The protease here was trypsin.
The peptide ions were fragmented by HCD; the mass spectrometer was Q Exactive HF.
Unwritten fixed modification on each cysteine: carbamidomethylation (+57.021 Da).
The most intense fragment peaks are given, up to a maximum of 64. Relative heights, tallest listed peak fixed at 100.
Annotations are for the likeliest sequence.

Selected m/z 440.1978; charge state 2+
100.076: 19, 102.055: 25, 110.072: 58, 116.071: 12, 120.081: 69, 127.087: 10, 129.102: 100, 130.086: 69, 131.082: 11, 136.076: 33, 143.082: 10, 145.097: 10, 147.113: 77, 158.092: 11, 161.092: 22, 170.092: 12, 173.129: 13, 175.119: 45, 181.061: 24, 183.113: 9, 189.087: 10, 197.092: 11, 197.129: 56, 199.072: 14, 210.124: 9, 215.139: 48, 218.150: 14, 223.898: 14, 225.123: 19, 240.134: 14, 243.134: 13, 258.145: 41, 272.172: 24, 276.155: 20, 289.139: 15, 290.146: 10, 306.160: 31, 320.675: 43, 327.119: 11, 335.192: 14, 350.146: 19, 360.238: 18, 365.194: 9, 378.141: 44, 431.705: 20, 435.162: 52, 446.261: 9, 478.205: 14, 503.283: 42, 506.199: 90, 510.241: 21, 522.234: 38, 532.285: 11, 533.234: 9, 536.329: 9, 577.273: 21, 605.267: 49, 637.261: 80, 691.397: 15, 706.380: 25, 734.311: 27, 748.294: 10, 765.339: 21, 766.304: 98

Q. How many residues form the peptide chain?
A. The peptide is 7 residues long.

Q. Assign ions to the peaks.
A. 102.06 (imm. E), 158.09 (y1-NH3+), 175.12 (y1+), 215.14 (a2+), 225.12 (b2-H2O+), 243.13 (b2+), 306.16 (y2+), 522.23 (y4+), 637.26 (y5+), 748.29 (y6-H2O+), 766.30 (y6+)

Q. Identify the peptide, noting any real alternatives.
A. {"IEDSEMR": "99%"}

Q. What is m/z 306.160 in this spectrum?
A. m/z 306.160 is due to y2+, that is, the last 2 residues (MR), charge 1+.